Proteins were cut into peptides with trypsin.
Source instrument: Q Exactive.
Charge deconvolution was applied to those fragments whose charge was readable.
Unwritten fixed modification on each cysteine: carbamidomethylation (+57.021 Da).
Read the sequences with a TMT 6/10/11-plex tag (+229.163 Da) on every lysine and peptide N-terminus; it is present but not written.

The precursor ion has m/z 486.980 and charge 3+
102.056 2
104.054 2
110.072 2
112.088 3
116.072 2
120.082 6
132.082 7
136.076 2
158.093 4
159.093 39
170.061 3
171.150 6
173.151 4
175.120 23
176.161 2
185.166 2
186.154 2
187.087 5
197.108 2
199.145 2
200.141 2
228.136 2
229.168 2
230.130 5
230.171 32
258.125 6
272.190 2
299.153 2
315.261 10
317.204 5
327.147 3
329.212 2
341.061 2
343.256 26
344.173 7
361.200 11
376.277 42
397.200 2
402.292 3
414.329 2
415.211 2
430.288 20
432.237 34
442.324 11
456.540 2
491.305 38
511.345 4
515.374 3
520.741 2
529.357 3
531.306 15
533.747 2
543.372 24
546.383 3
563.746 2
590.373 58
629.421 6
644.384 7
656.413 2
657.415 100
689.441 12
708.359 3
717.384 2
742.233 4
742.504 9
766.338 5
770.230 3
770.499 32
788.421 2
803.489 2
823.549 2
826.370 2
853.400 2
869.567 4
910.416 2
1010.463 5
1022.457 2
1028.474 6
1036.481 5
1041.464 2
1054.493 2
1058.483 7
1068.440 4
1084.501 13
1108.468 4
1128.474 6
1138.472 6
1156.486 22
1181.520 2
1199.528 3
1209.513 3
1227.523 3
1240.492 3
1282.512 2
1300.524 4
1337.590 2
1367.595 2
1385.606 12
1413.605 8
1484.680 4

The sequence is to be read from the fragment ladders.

Precursor m/z 486.980, charge 3+, neutral mass 1457.918 Da.

y ladder, read from the C-terminal end, beginning with water plus a proton (19.018):
y1 376.277: +357.259 = K(+229.16)
y2 491.305: +115.028 = D
y3 590.373: +99.068 = V
y4 689.441: +99.068 = V
Spacing between the final y ion and MH+: 769.48 = a gap of unknown composition

b series, N-terminal residue first, counted from a proton (1.007):
b1 317.204: +316.197 = S with the terminal +229.16
b2 430.288: +113.084 = L/I
b3 543.372: +113.084 = L/I
b4 657.415: +114.043 = N
b5 770.499: +113.084 = L/I
b6 869.567: +99.068 = V
Subtracting water and the last b ion from MH+: 571.35 = a gap of unknown composition

Result: SILNIVVDK, 1457.922 Da (calculated). These steps cannot tell L from I.

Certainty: 99%
Assigned peaks:
171.150	internal VV-CO
199.145	internal VV
200.141	internal LN-CO
228.136	internal LN
230.171	whole tag
317.204	b1
376.277	y1
402.292	a2
430.288	b2
491.305	y2
515.374	a3
543.372	b3
590.373	y3
629.421	a4
657.415	b4
689.441	y4
742.504	a5
770.499	b5
869.567	b6